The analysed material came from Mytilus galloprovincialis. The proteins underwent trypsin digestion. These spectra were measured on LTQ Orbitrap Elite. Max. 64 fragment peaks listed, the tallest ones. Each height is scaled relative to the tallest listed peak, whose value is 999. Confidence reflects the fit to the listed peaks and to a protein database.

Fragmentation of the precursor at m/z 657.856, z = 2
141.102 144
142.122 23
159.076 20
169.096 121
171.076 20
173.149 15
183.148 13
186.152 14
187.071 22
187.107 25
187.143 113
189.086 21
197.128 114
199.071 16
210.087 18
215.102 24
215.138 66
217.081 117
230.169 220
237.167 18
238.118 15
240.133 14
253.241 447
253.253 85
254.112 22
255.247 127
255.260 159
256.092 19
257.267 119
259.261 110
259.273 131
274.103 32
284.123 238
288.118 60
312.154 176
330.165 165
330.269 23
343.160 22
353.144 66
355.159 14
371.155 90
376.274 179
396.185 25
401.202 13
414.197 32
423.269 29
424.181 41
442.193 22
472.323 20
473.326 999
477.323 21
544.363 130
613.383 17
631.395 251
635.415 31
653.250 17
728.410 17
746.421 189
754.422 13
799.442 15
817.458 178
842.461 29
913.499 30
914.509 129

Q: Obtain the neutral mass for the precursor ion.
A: Neutral mass: 1313.697 Da; formula: (m/z − 1.00728) × 2.

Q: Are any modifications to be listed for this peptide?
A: Yes, the following: a TMT 6/10/11-plex tag on K11.

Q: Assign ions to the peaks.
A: 376.274 (y(1)), 473.326 (y(2)), 544.363 (y(3)), 631.395 (y(4)), 746.421 (y(5)), 817.458 (y(6)), 914.509 (y(7)), 215.138 (b(2)), 330.165 (b(3)), 401.202 (b(4)), 613.383 (y(4)-H2O), 728.410 (y(5)-H2O), 799.442 (y(6)-H2O), 197.128 (b(2)-H2O), 312.154 (b(3)-H2O), 187.143 (a(2)), 141.102 (int(AP-CO)), 159.076 (int(SA)), 169.096 (int(AP)), 187.071 (int(DA)), 189.086 (int(TD-CO)), 199.071 (int(TD-H2O)), 217.081 (int(TD)), 240.133 (int(APA)), 256.092 (int(ADS-H2O)), 274.103 (int(ADS)), 284.123 (int(DAP)), 288.118 (int(TDA)), 355.159 (int(DAPA)), 371.155 (int(PADS)), 442.193 (int(PADSA)), 230.169 (cleaved tag)

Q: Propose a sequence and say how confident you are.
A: ITDAPADSAPK[TMT6plex] [0.99]

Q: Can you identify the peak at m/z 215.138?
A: Peak m/z 215.138 -> b(2): the first 2 residues (IT), charge 1+.

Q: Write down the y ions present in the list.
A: y1, y2, y3, y4, y5, y6 and y7.

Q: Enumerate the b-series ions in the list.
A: b2, b3 and b4.

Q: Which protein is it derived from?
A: Dihydrolipoyllysine-residue succinyltransferase component of 2-oxoglutarate dehydrogenase complex, mitochondrial (MGAL_10B054022, A0A8B6D685), residues 158 to 168.